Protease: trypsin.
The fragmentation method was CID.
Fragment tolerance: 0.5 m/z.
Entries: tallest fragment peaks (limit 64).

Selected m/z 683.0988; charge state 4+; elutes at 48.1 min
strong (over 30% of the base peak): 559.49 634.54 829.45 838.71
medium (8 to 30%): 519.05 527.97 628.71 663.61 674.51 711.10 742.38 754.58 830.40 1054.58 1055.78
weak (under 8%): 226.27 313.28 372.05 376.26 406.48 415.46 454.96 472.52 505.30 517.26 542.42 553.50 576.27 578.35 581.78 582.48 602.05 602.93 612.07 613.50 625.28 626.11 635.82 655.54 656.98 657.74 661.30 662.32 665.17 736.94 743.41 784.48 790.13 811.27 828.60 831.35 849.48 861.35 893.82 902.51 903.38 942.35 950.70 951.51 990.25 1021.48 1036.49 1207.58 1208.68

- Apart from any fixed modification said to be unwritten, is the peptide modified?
  Yes, it has a TMT 6/10/11-plex tag on the N-terminus and a TMT 6/10/11-plex tag on K23.

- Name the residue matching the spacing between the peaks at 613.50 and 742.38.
  Measured gap 128.88 versus residue mass 129.04: a match to glutamate (E).

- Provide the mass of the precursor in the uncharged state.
  2728.366 Da [(m/z − 1.00728) × 4].

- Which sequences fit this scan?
  #1 [+229.1629]-LAAGAESPQPASGNSPSEDDRSK[+229.1629]: near certain, 99%

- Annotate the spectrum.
  376.26 (y1 +K[+229.1629]), 849.48 (y5), 581.78 (y8^2 +PSE), 625.28 (y9^2 +S), 711.10 (y11^2 +GN), 754.58 (y12^2 +S), 790.13 (y13^2 +A), 838.71 (y14^2 +P), 559.49 (y14^3), 902.51 (y15^2 +Q), 634.54 (y16^3 +P), 663.61 (y17^3 +S), 613.50 (b5), 742.38 (b6 +E), 829.45 (b7 +S), 1054.58 (b9 +PQ), 527.97 (b9^2), 612.07 (b11^2 +PA), 655.54 (b12^2 +S), 1036.49 (b9-H2O), 628.71 (y16-H2O^3 or y16-NH3^3), 743.41 (b6 M+1), 830.40 (b7 M+1), 1055.78 (b9 M+1)

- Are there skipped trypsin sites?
  Yes, 1: after R21.

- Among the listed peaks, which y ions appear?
  y1, y5, y8, y9, y11, y12, y13, y14, y15, y16 and y17.

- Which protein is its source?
  Protein kinase C epsilon type (Prkce, P16054), residues 323 to 345.